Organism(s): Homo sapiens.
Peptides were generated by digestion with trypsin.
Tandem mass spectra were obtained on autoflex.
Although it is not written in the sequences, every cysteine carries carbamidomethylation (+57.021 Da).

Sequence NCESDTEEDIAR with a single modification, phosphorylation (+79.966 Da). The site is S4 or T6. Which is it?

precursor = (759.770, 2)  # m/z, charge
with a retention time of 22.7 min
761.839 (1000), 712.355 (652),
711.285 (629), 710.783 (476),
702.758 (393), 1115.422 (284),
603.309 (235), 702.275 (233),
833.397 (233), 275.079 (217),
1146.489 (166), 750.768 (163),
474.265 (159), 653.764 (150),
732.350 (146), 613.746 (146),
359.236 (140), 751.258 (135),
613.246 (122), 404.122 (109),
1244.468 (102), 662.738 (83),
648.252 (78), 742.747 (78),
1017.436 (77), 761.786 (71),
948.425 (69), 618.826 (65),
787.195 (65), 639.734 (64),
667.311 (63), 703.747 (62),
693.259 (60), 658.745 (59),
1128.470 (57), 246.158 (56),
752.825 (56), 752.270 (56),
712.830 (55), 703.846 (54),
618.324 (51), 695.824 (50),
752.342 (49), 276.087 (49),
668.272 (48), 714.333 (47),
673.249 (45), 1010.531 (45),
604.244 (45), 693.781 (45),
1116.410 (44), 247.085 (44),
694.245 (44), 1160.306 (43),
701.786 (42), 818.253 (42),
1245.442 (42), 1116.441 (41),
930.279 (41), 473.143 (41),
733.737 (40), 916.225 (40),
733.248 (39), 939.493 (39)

When tested against y7 at 833.397 and y8 at 948.425, the placement at S4 holds and the placement at T6 does not. Modification site S4, peptide NCES[Phospho]DTEEDIAR.

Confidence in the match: very strong, 99%
Fragment assignments: 711.285 is prec-H3PO4++ isotope; 710.783 is prec-H3PO4++; 702.758 is y11++; 1115.422 is y9; 603.309 is y5; 833.397 is y7; 275.079 is b2; 1146.489 is y10-H3PO4; 750.768 is prec-H2O++; 474.265 is y4; 653.764 is y11-H3PO4++; 732.350 is y6; 359.236 is y3; 751.258 is prec-NH3++; 404.122 is b3; 1244.468 is y10; 1017.436 is y9-H3PO4; 948.425 is y8; 787.195 is b6; 246.158 is y2; 714.333 is y6-H2O; 247.085 is a2; 694.245 is y11-NH3++; 1160.306 is b9; 818.253 is b7-H3PO4; 473.143 is b4-H3PO4